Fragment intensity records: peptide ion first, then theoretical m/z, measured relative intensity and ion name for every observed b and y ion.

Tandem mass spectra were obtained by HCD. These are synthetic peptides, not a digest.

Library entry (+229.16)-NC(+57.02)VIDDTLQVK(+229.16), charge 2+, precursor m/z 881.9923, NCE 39
1. 344.213 <500> = b(1)+
2. 376.276 <999> = y(1)+
3. 475.344 <569> = y(2)+
4. 504.244 <699> = b(2)+
5. 603.312 <589> = b(3)+
6. 603.403 <360> = y(3)+
7. 817.534 <410> = y(5)+
8. 831.423 <619> = b(5)+
9. 932.561 <330> = y(6)+
10. 946.450 <579> = b(6)+
11. 1047.498 <320> = b(7)+
12. 1259.741 <80> = y(9)+
13. 1288.641 <240> = b(9)+
14. 1387.709 <90> = b(10)+
15. 1419.771 <60> = y(10)+

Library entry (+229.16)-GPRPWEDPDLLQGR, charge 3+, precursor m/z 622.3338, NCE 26
1. 175.119 <20> = y(1)+
2. 270.676 <40> = b(3)++
3. 360.199 <10> = y(3)+
4. 399.727 <30> = y(7)++
5. 473.283 <10> = y(4)+
6. 476.764 <40> = b(6)++
7. 534.277 <999> = b(7)++
8. 586.367 <140> = y(5)+
9. 640.317 <240> = b(9)++
10. 663.328 <10> = y(11)++
11. 696.859 <50> = b(10)++
12. 753.401 <40> = b(11)++
13. 798.447 <360> = y(7)+
14. 817.430 <20> = b(12)++
15. 845.941 <20> = b(13)++
16. 913.474 <20> = y(8)+
17. 1325.648 <10> = y(11)+

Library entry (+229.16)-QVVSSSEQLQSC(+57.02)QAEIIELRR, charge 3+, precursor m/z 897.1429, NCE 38
1. 175.119 <999> = y(1)+
2. 222.656 <150> = y(3)++
3. 287.177 <40> = y(4)++
4. 331.220 <70> = y(2)+
5. 343.719 <70> = y(5)++
6. 358.229 <929> = b(1)+
7. 444.304 <290> = y(3)+
8. 457.297 <769> = b(2)+
9. 500.301 <80> = y(8)++
10. 556.366 <709> = b(3)+
11. 564.330 <50> = y(9)++
12. 573.347 <80> = y(4)+
13. 643.398 <430> = b(4)+
14. 686.431 <90> = y(5)+
15. 687.862 <120> = y(11)++
16. 730.430 <310> = b(5)+
17. 751.891 <60> = y(12)++
18. 808.433 <80> = y(13)++
19. 817.462 <320> = b(6)+
20. 872.462 <130> = y(14)++
21. 946.504 <500> = b(7)+
22. 980.499 <40> = y(16)++
23. 999.595 <60> = y(8)+
24. 1024.016 <40> = y(17)++
25. 1067.531 <90> = y(18)++
26. 1074.563 <450> = b(8)+
27. 1117.066 <120> = y(19)++
28. 1127.653 <30> = y(9)+
29. 1166.600 <110> = y(20)++
30. 1187.647 <150> = b(9)+
31. 1258.155 <80> = b(20)++
32. 1287.684 <40> = y(10)+
33. 1315.706 <100> = b(10)+
34. 1374.716 <70> = y(11)+
35. 1502.774 <20> = y(12)+

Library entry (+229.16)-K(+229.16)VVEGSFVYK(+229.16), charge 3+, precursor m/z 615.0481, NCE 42
1. 294.218 <420> = b(1)++
2. 343.752 <539> = b(2)++
3. 376.276 <669> = y(1)+
4. 393.286 <420> = b(3)++
5. 457.807 <430> = b(4)++
6. 486.318 <380> = b(5)++
7. 529.834 <799> = b(6)++
8. 539.339 <999> = y(2)+
9. 587.428 <230> = b(1)+
10. 603.368 <390> = b(7)++
11. 638.407 <340> = y(3)+
12. 652.903 <120> = b(8)++
13. 686.497 <110> = b(2)+
14. 734.434 <20> = b(9)++
15. 785.476 <80> = y(4)+
16. 872.508 <80> = y(5)+
17. 914.608 <80> = b(4)+
18. 929.529 <160> = y(6)+
19. 971.629 <60> = b(5)+
20. 1157.640 <60> = y(8)+
21. 1205.729 <60> = b(7)+
22. 1256.709 <40> = y(9)+
23. 1304.798 <40> = b(8)+

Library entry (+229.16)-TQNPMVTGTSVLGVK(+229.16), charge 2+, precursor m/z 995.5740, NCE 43
1. 331.218 <619> = b(1)+
2. 376.276 <809> = y(1)+
3. 459.276 <659> = b(2)+
4. 475.344 <210> = y(2)+
5. 532.366 <609> = y(3)+
6. 573.319 <999> = b(3)+
7. 645.450 <330> = y(4)+
8. 670.372 <260> = b(4)+
9. 744.518 <80> = y(5)+
10. 801.413 <400> = b(5)+
11. 831.550 <90> = y(6)+
12. 900.481 <200> = b(6)+
13. 932.598 <30> = y(7)+
14. 989.619 <70> = y(8)+
15. 1001.529 <70> = b(7)+
16. 1058.550 <30> = b(8)+
17. 1090.667 <90> = y(9)+
18. 1159.598 <30> = b(9)+
19. 1189.735 <20> = y(10)+
20. 1246.630 <40> = b(10)+
21. 1345.698 <20> = b(11)+
22. 1417.829 <40> = y(12)+
23. 1515.804 <10> = b(13)+

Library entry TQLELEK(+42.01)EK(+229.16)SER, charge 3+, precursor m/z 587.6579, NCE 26
1. 175.119 <20> = y(1)+
2. 230.114 <330> = b(2)+
3. 343.198 <40> = b(3)+
4. 374.729 <10> = y(4)++
5. 439.251 <30> = y(5)++
6. 472.240 <20> = b(4)+
7. 524.303 <50> = y(6)++
8. 588.825 <140> = y(7)++
9. 645.367 <210> = y(8)++
10. 709.888 <370> = y(9)++
11. 766.430 <999> = y(10)++
12. 830.459 <20> = y(11)++

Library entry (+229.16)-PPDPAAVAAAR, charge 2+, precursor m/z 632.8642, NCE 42
1. 175.119 <360> = y(1)+
2. 246.156 <40> = y(2)+
3. 317.193 <30> = y(3)+
4. 327.223 <30> = b(1)+
5. 388.230 <50> = y(4)+
6. 487.299 <20> = y(5)+
7. 539.303 <460> = b(3)+
8. 558.336 <30> = y(6)+
9. 629.373 <10> = y(7)+
10. 636.355 <10> = b(4)+
11. 707.393 <60> = b(5)+
12. 726.426 <999> = y(8)+
13. 778.430 <140> = b(6)+
14. 841.453 <10> = y(9)+
15. 877.498 <30> = b(7)+
16. 938.505 <50> = y(10)+
17. 948.535 <20> = b(8)+
18. 1019.572 <10> = b(9)+